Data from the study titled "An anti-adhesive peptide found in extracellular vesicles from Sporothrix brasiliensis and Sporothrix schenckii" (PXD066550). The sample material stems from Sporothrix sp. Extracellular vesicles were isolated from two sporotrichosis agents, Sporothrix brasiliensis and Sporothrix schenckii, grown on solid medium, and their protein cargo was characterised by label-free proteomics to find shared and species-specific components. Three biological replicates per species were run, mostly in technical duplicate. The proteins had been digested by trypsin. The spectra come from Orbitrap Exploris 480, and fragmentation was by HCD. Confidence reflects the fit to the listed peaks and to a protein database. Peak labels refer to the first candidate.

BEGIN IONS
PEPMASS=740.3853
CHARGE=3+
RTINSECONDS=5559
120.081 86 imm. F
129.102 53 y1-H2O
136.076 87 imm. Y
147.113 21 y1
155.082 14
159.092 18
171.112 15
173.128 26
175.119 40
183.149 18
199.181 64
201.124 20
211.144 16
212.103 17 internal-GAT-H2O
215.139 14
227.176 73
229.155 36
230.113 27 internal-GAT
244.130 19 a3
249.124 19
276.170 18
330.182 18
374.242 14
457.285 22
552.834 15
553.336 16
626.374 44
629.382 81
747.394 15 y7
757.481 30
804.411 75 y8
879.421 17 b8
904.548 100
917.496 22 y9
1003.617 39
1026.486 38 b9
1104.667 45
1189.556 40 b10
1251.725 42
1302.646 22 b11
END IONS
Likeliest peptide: AAELIEHDFYLLGATAIEDK
Certainty: fairly high, 90%
Modified residues: none
Formula: C101H155N23O33
Precursor mass error: +8.2 ppm
Bonds covered: 7 of 19
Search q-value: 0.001
Precursor neutral mass: 2218.134 Da
Order taken from the database: A1-D8, A14-D19